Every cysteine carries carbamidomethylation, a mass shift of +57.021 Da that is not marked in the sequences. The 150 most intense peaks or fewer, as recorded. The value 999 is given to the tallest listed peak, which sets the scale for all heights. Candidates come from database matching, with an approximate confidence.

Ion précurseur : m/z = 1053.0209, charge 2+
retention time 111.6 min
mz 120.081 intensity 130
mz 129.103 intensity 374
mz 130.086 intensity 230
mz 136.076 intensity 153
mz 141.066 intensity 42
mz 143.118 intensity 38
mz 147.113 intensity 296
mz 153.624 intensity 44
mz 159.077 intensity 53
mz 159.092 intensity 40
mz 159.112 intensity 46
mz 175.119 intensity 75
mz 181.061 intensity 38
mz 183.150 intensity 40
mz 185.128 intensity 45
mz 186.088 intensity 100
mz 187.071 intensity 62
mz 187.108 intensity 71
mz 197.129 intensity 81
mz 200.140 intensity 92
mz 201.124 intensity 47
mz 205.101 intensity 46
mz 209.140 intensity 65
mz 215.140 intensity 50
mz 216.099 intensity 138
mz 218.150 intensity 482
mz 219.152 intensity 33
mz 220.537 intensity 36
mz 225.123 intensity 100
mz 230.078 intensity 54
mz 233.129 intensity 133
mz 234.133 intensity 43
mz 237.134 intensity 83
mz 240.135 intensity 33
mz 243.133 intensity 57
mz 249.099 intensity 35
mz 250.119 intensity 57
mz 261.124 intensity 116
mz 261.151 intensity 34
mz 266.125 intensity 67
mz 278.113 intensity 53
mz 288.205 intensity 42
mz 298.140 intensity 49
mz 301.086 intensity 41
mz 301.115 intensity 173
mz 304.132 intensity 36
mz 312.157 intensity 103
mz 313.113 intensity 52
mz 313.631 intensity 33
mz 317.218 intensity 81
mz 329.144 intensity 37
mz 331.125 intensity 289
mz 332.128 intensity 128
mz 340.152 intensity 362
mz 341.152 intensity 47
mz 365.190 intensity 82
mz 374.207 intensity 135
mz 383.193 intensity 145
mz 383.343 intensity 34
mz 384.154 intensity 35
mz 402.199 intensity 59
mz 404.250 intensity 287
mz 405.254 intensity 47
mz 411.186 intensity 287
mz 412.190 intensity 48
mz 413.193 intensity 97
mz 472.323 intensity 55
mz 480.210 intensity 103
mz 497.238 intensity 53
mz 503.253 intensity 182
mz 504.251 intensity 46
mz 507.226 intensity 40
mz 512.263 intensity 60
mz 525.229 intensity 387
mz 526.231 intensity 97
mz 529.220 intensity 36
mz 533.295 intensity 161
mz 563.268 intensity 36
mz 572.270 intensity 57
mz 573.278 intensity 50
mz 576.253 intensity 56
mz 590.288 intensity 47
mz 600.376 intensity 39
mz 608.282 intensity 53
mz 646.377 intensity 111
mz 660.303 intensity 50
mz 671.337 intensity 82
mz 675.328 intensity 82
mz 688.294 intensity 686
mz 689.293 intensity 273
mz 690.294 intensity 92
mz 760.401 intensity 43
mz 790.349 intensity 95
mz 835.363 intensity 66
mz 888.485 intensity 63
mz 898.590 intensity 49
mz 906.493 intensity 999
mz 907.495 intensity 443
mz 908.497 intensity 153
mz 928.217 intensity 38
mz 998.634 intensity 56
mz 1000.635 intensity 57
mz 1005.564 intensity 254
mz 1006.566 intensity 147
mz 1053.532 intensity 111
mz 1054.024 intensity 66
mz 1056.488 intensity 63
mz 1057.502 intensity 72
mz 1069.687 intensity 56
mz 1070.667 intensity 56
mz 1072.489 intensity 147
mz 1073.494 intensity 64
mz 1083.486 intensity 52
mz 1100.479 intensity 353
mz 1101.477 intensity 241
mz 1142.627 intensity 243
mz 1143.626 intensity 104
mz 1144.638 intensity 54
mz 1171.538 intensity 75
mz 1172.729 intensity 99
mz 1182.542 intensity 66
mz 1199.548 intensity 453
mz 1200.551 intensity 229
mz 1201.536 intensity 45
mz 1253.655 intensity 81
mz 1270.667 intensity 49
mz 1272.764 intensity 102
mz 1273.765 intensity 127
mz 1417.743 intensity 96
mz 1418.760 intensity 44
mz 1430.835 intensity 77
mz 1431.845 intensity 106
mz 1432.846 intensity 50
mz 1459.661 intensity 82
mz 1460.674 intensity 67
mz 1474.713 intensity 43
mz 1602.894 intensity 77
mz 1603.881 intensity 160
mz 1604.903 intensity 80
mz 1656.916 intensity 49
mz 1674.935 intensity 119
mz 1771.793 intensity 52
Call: (-17.03)-QIDANYFQHVPYLESVAK
Estimated probability: 0.99
Could also be: nothing close
PTMs: cyclisation to pyroglutamate on the N-terminus | Molecular formula: C98H141N23O29 | Precursor error: +0.3 ppm | Cleavages seen: 15 of 17 | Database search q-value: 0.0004 | Stretches of unproven order: Q1-I2, P11-Y12
Peaks accounted for: 120.08 [Imm-F], 129.10 [y1-H2O], 130.09 [y1-NH3], 136.08 [Imm-Y], 147.11 [y1], 159.08 [int DA-CO], 159.11 [int SV-CO], 186.09 [int AN], 187.07 [int DA], 187.11 [int SV], 197.13 [a2], 200.14 [y2-H2O], 201.12 [y2-NH3], 209.14 [int HV-CO], 215.14 [int LE-CO], 218.15 [y2], 219.15 [y2 M+1], 225.12 [b2], 233.13 [int PY-CO], 234.13 [int PY-CO M+1], 237.13 [int HV], 243.13 [int LE], 250.12 [int NY-CO], 261.12 [int PY], 266.13 [int QH], 278.11 [int NY], 301.12 [int DAN], 312.16 [a3], 317.22 [y3], 340.15 [b3], 341.15 [b3 M+1], 365.19 [int QHV], 374.21 [int PYL], 383.19 [a4], 404.25 [y4], 405.25 [y4 M+1], 411.19 [b4], 412.19 [b4 M+1], 413.19 [int FQH], 497.24 [a5], 503.25 [int PYLE], 512.26 [int FQHV], 525.23 [b5], 526.23 [b5 M+1], 533.30 [y5], 576.25 [int YFQH], 646.38 [y6], 660.30 [a6], 688.29 [b6], 689.29 [b6 M+1], 690.29 [b6 M+2], 835.36 [b7], 888.49 [y8-H2O], 906.49 [y8], 907.50 [y8 M+1], 908.50 [y8 M+2], 1005.56 [y9], 1006.57 [y9 M+1], 1072.49 [a9], 1073.49 [a9 M+1], 1100.48 [b9], 1101.48 [b9 M+1], 1142.63 [y10], 1143.63 [y10 M+1], 1144.64 [y10 M+2], 1199.55 [b10], 1200.55 [b10 M+1], 1253.66 [y11-NH3], 1270.67 [y11], 1417.74 [y12], 1459.66 [b12], 1460.67 [b12 M+1], 1771.79 [b15-NH3]

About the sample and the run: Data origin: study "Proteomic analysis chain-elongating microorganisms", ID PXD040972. Sample conditions: organism: Clostridium kluyveri-dominated enrichment culture; material: cell pellet; medium: mineral medium. Digestion: trypsin. Note that the data were acquired on Q Exactive with HCD fragmentation.